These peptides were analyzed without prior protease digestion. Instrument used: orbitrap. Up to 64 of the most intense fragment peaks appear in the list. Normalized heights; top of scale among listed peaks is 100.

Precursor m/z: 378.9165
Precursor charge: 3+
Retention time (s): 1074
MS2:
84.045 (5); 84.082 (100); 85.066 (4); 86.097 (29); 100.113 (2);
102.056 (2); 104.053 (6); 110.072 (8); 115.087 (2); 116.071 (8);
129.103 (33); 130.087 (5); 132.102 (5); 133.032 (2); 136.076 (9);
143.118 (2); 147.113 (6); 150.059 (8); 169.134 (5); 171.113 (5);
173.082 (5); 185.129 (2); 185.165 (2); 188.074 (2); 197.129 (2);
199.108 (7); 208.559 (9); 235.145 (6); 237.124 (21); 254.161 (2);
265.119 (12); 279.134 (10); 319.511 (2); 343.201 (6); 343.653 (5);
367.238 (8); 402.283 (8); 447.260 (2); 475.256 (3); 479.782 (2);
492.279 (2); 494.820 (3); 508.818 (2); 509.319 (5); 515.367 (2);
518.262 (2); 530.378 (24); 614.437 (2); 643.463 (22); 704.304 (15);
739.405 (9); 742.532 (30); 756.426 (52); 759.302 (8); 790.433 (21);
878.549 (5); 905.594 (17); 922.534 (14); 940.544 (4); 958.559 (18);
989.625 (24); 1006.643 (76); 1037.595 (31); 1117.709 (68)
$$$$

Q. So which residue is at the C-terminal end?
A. K = lysine.

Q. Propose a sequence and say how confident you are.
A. KTYVIKRVK [confident]

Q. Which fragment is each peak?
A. 147.113 is y1 +K, 402.283 is y3 +RV, 530.378 is y4 +K, 643.463 is y5 +I, 742.532 is y6 +V, 905.594 is y7 +Y, 1006.643 is y8 +T, 492.279 is b4, 367.238 is b6^2 +IK, 494.820 is b8^2 +RV, 129.103 is y1-H2O, 130.087 is y1-NH3, 989.625 is y8-NH3, 475.256 is b4-NH3, 84.082 is immonium K-NH3, 86.097 is immonium L/I, 136.076 is immonium Y